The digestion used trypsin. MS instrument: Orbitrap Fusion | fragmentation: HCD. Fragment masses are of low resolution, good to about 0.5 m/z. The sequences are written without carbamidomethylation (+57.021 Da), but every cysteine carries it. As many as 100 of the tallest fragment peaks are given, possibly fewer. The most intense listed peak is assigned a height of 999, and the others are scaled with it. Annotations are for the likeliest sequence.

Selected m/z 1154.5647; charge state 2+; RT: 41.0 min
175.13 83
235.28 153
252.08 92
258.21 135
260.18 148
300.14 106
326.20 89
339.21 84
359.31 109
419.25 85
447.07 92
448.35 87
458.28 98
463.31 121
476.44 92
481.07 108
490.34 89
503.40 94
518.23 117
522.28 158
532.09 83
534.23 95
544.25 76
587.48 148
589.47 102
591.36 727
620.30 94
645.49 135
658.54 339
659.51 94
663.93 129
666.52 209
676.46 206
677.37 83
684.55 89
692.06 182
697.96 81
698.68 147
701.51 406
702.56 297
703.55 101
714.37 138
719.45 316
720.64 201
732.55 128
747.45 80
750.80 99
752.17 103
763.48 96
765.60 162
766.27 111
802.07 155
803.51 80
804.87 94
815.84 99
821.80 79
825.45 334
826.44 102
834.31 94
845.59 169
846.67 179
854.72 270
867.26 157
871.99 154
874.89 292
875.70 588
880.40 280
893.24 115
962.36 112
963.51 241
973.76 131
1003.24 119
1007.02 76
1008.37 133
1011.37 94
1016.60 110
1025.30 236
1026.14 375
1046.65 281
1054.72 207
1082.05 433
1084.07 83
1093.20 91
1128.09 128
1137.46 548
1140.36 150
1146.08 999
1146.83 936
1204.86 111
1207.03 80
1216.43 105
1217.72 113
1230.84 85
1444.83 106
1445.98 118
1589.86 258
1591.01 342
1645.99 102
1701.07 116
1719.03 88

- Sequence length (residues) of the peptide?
  A total of 20 residues.

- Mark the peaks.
  591.36 is y5 | 719.45 is y6 | 834.31 is y7 | 963.51 is y8 | 1444.83 is y12 | 1054.72 is y18++ | 1216.43 is b11 | 1589.86 is b14 | 701.51 is y6-H2O | 645.49 is b6-H2O | 732.55 is b7-H2O | 359.31 is a4 | 522.28 is a5 | 260.18 is y2 or a3 | 1445.98 is y12 isotope

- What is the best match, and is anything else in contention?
  LSSVYLSNTNHEEDQPPHLK [99%]

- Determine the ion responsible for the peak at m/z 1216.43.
  The ion b11 accounts for m/z 1216.43: the first 11 residues (LSSVYLSNTNH), charge 1+.

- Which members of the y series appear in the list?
  y5, y6, y7, y8, y12 and y18.

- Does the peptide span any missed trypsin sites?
  None present.

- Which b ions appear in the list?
  b11 and b14.